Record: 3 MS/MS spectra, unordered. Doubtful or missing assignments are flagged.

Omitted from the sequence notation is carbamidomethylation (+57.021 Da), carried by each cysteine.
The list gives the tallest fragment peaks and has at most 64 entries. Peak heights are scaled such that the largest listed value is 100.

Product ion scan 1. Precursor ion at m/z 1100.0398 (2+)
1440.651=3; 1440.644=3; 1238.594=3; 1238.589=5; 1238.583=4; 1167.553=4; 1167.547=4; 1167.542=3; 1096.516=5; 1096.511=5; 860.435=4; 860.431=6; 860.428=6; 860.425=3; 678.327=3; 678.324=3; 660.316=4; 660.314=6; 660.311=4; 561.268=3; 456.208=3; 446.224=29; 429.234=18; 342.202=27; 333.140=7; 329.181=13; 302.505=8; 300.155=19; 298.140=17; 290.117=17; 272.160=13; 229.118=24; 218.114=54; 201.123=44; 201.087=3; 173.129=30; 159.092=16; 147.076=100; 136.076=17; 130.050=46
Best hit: VAGTWYSLAM[+15.9949]AASDISLLDAQ, 0.99
Precursor error: +3.9 ppm
Intensity explained: 87%
Cleavages seen: 10 of 20
Taxon: Bos taurus
Order not fixed by the main ion series: V1-T4, W5-Y6, S7-M10, S13-D14, I15-L17
Matched peaks: 130.050 y1-NH3 | 136.076 imm(Y) | 147.076 y1 | 159.092 imm(W) | 173.129 SL-CO internal | 201.087 y2-NH3 | 201.123 SL internal | 218.114 y2 | 229.118 DI internal | 272.160 SLA internal | 290.117 AM[+15.9949]A internal | 300.155 LDA internal | 329.181 b4 | 333.140 y3 | 342.202 LLD internal | 429.234 DISL internal | 446.224 y4 | 660.314 b6-H2O | 678.324 b6 | 860.431 b8-H2O | 1096.511 b10 | 1167.553 b11 | 1238.589 b12 | 1440.644 b14

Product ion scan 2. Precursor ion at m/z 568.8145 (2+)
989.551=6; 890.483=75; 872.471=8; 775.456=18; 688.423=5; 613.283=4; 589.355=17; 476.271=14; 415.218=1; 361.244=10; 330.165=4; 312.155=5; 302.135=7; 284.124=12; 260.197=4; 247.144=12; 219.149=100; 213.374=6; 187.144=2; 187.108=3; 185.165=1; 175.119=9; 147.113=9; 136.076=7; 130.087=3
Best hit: FVN[+0.9840]SVIN[+0.9840]TLK, 0.99
Precursor error: +1.7 ppm
Intensity explained: 92%
Cleavages seen: 9 of 9
Taxon: Homo sapiens
Order not fixed by the main ion series: none
Matched peaks: 130.087 y1-NH3 | 147.113 y1 | 187.108 SV internal | 219.149 a2 | 247.144 b2 | 260.197 y2 | 284.124 VN[+0.9840]S-H2O internal | 302.135 VN[+0.9840]S internal | 312.155 IN[+0.9840]T-H2O internal | 330.165 IN[+0.9840]T internal | 361.244 y3 | 415.218 N[+0.9840]SVI internal | 476.271 y4 | 589.355 y5 | 688.423 y6 | 775.456 y7 | 872.471 y8-H2O | 890.483 y8 | 989.551 y9

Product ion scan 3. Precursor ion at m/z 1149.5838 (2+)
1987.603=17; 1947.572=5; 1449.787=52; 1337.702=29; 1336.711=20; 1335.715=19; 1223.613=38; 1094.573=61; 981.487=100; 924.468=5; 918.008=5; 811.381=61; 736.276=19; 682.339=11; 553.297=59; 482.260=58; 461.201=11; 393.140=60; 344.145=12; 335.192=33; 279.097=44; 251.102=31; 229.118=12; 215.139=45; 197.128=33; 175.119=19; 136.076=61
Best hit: DYNLN[+0.9840]DILLQ[+0.9840]LGIEEAFTSK, 0.60; alternatively DYNLNDILLQ[+0.9840]LGIEEAFTSK selected as M+1, 0.20; alternatively none of these, 0.20
The extra dalton could be deamidation or an isotope peak.
Taxon: Homo sapiens
Matched peaks (first sequence): 136.076 imm(Y) | 229.118 LN[+0.9840] internal | 251.102 a2 | 279.097 b2 | 335.192 y3 | 344.145 LN[+0.9840]D internal | 393.140 b3 | 482.260 y4 | 553.297 y5 | 682.339 y6 | 736.276 b6 | 811.381 y7 | 924.468 y8 | 981.487 y9 | 1094.573 y10 | 1223.613 y11 | 1449.787 y13

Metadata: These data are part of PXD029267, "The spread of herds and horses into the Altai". Material from Homo sapiens was analysed. Proteins were proteolysed with trypsin. The spectra were recorded on Q Exactive HF.